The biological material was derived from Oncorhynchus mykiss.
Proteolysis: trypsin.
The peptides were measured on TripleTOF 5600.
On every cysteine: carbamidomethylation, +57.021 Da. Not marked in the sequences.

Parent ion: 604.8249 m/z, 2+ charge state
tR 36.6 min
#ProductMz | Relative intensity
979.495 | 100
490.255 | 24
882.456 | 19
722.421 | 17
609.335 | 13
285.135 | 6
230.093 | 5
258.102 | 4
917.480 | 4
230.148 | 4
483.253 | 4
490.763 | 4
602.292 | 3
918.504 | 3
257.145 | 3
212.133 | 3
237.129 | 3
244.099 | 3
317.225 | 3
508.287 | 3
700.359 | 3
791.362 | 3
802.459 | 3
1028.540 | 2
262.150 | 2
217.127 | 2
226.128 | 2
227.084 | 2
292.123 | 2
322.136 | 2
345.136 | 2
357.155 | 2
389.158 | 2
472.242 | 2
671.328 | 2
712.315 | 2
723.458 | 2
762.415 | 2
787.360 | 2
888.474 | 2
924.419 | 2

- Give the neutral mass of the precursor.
  The neutral mass is 1207.635 Da, from (m/z − 1.00728) × 2.

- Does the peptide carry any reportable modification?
  No modifications to list.

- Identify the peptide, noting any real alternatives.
  TKPCITYGLR [secure, 99%]

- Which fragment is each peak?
  230.148 b2, 490.255 y8^2, 508.287 y4, 609.335 y5, 722.421 y6, 882.456 y7, 979.495 y8

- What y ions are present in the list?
  y4, y5, y6, y7 and y8.

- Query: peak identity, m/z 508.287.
  m/z: 508.287 | Ion: y4 | Description: the last 4 residues (YGLR), charge 1+

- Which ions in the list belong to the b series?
  b2.

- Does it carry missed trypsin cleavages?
  Zero missed sites.